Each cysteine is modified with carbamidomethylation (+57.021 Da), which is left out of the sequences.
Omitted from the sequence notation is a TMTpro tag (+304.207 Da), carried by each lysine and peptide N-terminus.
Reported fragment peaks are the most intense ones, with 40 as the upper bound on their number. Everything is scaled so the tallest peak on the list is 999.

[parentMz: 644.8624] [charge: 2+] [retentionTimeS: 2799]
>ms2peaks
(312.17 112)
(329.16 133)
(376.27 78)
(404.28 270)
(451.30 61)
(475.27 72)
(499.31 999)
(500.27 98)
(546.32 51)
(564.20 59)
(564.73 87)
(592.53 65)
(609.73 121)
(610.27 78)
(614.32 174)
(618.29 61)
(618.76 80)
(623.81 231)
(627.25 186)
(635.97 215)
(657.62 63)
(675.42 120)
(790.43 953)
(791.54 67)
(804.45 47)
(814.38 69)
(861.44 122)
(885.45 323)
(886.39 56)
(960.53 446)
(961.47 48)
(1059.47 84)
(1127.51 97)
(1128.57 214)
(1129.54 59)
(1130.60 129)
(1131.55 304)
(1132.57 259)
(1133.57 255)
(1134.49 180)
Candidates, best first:
- VAAEDAVPGR (near certain)
Mods: only the fixed ones
Molecular formula: C49[13C]7H94N14[15N]2O18
Backbone bonds with an ion: 7 of 9
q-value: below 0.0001
Measured neutral mass: 1287.710 Da
Peak annotations:
- y3, 329.16
- y5, 499.31
- y6, 614.32
- y8, 814.38
- y9, 885.45
- b1, 404.28
- b2, 475.27
- b3, 546.32
- b4, 675.42
- b5, 790.43
- b6, 861.44
- b7, 960.53
- y3-NH3, 312.17
- a1, 376.27
- prec-H2O^2+, 635.97
- y5 isotope, 500.27
- b5 isotope, 791.54
- y9 isotope, 886.39
- b7 isotope, 961.47

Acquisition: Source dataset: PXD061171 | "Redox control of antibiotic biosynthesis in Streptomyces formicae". The material is from Streptomyces formicae. Experimental condition: material: whole-cell biomass; medium: SFM agar; time: 5 days growth. Cleavage enzyme: trypsin. These are CID spectra acquired on Orbitrap Eclipse. MS2 resolution: low (0.5 m/z tolerance).